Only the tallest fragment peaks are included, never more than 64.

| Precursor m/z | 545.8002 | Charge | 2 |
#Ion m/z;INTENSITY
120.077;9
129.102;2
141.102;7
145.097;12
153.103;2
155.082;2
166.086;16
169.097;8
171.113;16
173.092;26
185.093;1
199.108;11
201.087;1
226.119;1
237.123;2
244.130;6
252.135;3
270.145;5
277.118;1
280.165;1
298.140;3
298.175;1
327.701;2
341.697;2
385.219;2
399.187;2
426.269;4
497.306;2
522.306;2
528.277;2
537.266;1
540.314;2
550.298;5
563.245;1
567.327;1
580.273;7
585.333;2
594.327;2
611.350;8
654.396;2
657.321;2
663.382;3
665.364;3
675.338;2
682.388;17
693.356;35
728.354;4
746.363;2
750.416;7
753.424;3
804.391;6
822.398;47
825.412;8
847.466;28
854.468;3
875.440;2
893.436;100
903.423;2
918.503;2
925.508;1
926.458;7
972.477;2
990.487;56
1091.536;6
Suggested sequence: TAAPSLKNAAF, probability 99%
Mods: none
Calculated monoisotopic mass: 1089.5819 Da
Error: +3.7 ppm
Bond coverage: 7 of 10
Protein match: ATP synthase peripheral stalk subunit b, mitochondrial (ATP5PB, P24539)
Protein positions: 12-22
Organism: Homo sapiens
Peak labels: 166.09 y1, 237.12 y2, 550.30 y5, 663.38 y6, 750.42 y7, 847.47 y8, 918.50 y9, 173.09 b2, 244.13 b3, 854.47 b9, 925.51 b10, 155.08 b2-H2O, 226.12 b3-H2O, 145.10 a2, 280.17 internal PSL-H2O, 298.18 internal PSL, 385.22 internal KNAA, 426.27 internal PSLK, 540.31 internal PSLKN, 611.35 internal PSLKNA
Probably mixed in: TPAEIREEF (2+), giving 199.11 b2, 270.15 b3, 399.19 b4, 580.27 y4, 693.36 y5, 822.40 y6, 893.44 y7, 926.46 b8, 990.49 y8

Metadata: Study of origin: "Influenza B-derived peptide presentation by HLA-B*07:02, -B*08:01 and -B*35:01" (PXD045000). Taxon: Homo sapiens. Experimental condition: strain: C1R.B*35:01; material: B-lymphoblastoid cells; genotype: transfected with HLA-B*35:01; treatment: uninfected; extract: HLA class I peptides immunopurified with W6/32 antibody; fraction: pool 6. There was no protease digestion in this experiment. The instrument used was Q Exactive.